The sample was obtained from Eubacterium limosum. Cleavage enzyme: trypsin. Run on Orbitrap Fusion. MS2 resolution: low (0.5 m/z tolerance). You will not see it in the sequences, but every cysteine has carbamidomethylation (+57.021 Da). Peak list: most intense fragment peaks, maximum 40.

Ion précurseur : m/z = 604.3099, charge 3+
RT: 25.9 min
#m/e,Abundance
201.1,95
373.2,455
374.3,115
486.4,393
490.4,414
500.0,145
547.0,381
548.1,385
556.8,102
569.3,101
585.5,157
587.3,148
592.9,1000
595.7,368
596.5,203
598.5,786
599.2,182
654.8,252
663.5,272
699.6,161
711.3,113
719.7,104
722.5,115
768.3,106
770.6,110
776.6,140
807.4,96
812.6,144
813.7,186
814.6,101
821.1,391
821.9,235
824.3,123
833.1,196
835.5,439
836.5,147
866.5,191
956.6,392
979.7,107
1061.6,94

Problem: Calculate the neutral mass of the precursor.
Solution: Applying (m/z − 1.00728) × 3 yields 1809.908 Da.

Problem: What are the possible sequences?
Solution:
1) GLTCHQDDANNVIIIK, firm

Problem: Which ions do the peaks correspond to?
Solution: {"precursor-H2O+++": 598.5, "y3": 373.2, "y4": 486.4, "y14++": 821.1, "y14+++ or b10-H2O++": 548.1, "b12++": 663.5, "b15++": 833.1, "y7": 813.7, "y6": 699.6, "y5": 585.5, "b9++": 500.0, "b14++": 776.6, "y3 isotope": 374.3, "y13++": 770.6, "b10++": 556.8, "b5": 569.3, "y7 isotope": 814.6}